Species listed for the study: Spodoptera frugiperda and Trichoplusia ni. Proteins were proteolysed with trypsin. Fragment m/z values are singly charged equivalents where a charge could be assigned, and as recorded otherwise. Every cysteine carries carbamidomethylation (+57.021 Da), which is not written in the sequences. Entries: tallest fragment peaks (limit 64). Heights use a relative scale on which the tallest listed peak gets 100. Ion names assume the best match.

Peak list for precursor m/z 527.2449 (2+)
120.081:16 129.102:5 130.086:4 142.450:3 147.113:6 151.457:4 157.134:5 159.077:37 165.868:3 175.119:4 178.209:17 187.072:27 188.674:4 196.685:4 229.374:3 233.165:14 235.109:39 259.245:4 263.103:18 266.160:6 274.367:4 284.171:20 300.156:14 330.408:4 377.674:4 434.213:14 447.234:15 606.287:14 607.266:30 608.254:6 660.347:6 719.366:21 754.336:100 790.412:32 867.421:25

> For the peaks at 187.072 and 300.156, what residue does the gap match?
The separation is 113.084, consistent with leucine or isoleucine (L/I) at residue mass 113.084.

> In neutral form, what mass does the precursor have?
Mass (neutral) 1052.475 Da, computed as (m/z − 1.00728) × 2.

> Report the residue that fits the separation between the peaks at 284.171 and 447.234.
Difference 163.063, in line with tyrosine (Y) (residue mass 163.063).

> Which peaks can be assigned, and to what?
imm(F)	120.081
y1-H2O	129.102
y1-NH3	130.086
y1	147.113
a2	159.077
b2	187.072
y2-H2O	266.160
y2	284.171
b3	300.156
y5^2	377.674
y6^2	434.213
y3	447.234
b5	607.266
y5	754.336
y6	867.421

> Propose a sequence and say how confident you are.
DALFCYHK
Certainty: 99%
Also possible: none found

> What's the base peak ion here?
mz=754.336; ion=y5; description=the last 5 residues (FCYHK), charge 1+

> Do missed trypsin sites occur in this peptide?
No missed cleavages.

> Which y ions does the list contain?
y1, y2, y3, y5 and y6.

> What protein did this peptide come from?
RNA cytidine acetyltransferase (LOC118271275, A0A9R0DR79, Spodoptera frugiperda), residues 483 to 490; it is shared, with other genes numbering 2.